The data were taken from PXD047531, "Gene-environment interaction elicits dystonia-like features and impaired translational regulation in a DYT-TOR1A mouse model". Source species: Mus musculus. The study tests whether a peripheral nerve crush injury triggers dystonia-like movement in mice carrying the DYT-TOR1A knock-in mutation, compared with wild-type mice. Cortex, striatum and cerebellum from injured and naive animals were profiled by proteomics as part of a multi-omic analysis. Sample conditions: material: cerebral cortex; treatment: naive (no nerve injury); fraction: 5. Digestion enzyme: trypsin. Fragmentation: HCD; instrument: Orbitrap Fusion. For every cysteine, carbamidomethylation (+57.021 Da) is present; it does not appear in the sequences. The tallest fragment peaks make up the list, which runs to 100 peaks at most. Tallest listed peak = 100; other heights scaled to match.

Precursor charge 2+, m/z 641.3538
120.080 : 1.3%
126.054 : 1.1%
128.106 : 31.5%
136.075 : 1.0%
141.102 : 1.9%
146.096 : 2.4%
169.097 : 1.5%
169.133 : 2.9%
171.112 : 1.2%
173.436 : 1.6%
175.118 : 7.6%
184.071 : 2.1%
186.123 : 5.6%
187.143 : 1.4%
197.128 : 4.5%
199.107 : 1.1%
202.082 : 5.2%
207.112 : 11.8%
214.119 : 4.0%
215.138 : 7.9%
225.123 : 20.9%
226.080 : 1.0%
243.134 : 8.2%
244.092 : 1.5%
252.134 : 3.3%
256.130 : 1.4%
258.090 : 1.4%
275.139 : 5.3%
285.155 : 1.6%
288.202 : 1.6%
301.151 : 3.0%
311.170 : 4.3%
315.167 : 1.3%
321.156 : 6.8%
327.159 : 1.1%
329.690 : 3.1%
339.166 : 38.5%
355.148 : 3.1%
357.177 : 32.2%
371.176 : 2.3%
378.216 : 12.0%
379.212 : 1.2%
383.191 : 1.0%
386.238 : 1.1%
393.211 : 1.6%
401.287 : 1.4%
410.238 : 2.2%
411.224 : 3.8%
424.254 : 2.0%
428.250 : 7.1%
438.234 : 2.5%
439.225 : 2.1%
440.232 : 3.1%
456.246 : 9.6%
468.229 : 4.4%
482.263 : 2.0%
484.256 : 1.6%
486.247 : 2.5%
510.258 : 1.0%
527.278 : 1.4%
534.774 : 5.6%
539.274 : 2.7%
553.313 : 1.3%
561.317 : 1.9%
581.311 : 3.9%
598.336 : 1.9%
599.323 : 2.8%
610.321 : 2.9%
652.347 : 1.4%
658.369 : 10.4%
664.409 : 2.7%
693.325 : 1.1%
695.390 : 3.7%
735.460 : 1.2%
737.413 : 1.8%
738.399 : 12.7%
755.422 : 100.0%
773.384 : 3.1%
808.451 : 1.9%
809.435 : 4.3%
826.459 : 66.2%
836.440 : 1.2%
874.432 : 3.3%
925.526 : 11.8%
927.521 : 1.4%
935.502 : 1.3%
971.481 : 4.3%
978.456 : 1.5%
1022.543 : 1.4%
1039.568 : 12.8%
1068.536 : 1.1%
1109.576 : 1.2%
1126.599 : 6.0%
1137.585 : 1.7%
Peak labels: 175.118 y(1) +R; 288.202 y(2) +L; 401.287 y(3) +I; 561.317 y(4) +C; 658.369 y(5) +P; 329.690 y(5)++; 755.422 y(6) +P; 378.216 y(6)++; 826.459 y(7) +A; 925.526 y(8) +V; 1039.568 y(9) +N; 1126.599 y(10) +S; 243.134 b(2) +(+42.01)-LS; 357.177 b(3) +N; 456.246 b(4) +V; 527.278 b(5) +A; 738.399 y(6)-NH3; 809.435 y(7)-NH3; 1022.543 y(9)-NH3; 1109.576 y(10)-NH3; 225.123 b(2)-H2O; 339.166 b(3)-H2O; 438.234 b(4)-H2O; 439.225 b(4)-NH3; 510.258 b(5)-NH3; 128.106 a(1); 215.138 a(2); 428.250 a(4); 141.102 int(AP-CO); 169.097 int(AP); 171.112 int(VA); 184.071 int(SN-H2O); 186.123 int(NV-CO); 202.082 int(SN); 214.119 int(NV); 258.090 int(PC); 285.155 int(NVA); 301.151 int(SNV); 371.176 int(PCI); 468.229 int(PPCI); 484.256 int(PCIL); 581.311 int(PPCIL)
Match: (+42.01)-LSNVAPPCILR (probable)
Modifications: acetylation on the N-terminus
Chemical formula: C56H96N16O16S
Monoisotopic mass: 1280.6911 Da
Precursor mass error: +1.5 ppm
Cleavages seen: 10 of 10
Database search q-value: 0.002
Protein match: Microtubule-associated protein RP/EB family member 3 (Mapre3, Q6PER3)
Position in protein: 175-185
Protein's organism: Mus musculus